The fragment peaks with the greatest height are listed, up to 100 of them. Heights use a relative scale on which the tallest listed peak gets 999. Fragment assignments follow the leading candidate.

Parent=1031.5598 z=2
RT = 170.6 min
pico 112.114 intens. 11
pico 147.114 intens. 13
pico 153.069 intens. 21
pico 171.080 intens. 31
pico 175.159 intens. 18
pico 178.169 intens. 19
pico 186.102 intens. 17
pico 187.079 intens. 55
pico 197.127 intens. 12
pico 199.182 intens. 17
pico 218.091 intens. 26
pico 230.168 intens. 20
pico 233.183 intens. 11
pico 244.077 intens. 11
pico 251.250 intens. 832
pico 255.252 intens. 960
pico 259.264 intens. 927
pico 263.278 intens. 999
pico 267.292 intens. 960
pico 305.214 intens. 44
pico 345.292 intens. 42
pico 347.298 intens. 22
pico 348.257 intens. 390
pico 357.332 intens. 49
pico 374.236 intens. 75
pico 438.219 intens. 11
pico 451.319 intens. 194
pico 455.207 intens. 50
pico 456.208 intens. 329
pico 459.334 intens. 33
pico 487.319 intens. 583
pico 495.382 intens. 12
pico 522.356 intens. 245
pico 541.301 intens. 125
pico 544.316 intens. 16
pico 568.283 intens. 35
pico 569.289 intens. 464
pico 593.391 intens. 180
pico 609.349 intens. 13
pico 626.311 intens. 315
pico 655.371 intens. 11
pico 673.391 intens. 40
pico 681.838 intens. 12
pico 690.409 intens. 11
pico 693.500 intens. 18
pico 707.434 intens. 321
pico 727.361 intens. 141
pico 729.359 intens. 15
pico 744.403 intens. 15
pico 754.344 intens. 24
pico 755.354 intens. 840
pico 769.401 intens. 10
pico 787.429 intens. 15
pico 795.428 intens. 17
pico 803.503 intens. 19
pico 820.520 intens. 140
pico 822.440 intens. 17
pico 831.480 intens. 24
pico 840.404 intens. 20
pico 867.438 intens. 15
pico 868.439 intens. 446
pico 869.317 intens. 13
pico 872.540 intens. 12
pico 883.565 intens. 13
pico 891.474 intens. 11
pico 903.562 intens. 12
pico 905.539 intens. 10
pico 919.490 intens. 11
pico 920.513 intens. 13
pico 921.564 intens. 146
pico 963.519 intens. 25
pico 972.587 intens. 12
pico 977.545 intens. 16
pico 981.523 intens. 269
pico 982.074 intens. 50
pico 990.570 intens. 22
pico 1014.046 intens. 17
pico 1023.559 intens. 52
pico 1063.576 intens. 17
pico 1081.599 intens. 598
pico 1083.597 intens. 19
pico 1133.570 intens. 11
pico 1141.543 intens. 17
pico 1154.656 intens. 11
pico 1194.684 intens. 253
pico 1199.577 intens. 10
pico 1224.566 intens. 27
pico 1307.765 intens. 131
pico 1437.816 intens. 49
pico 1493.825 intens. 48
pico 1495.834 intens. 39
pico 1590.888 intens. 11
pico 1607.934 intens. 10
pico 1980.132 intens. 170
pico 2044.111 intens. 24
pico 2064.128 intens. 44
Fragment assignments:
tag ion	305.214
y1	451.319
b1	456.208
y2	522.356
y7++	541.301
b2	569.289
y3	593.391
b3	626.311
y4-NH3	690.409
y4	707.434
a4	727.361
b4	755.354
y5	820.520
b5	868.439
y6-H2O	903.562
y6	921.564
b6-H2O	963.519
b6	981.523
y7-H2O	1063.576
y7	1081.599
b7	1141.543
y8	1194.684
y9	1307.765
y11	1493.825
Proposed peptide: [TMTpro]-C[Trioxidation]LGELIC[Carbamidomethyl]TLNAAK[TMTpro] (0.90)
Molecular formula: C75[13C]14H154N18[15N]4O28S2; Monoisotopic mass: 2061.1095 Da; Precursor error: -2.2 ppm; Intensity explained: 42%; Neutral mass: 2061.105 Da; Residues whose order the peaks leave open: none

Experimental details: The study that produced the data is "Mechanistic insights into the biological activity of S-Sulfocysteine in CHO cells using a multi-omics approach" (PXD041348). Sample organism: Cricetulus griseus. Conditions of this sample: run type: fraction series; strain: CHO-K1 GS; material: cells; extract: tryptic peptides, high pH reversed-phase fraction; fraction: fraction 4. Protein cleavage by trypsin. Spectra were acquired on timsTOF Pro.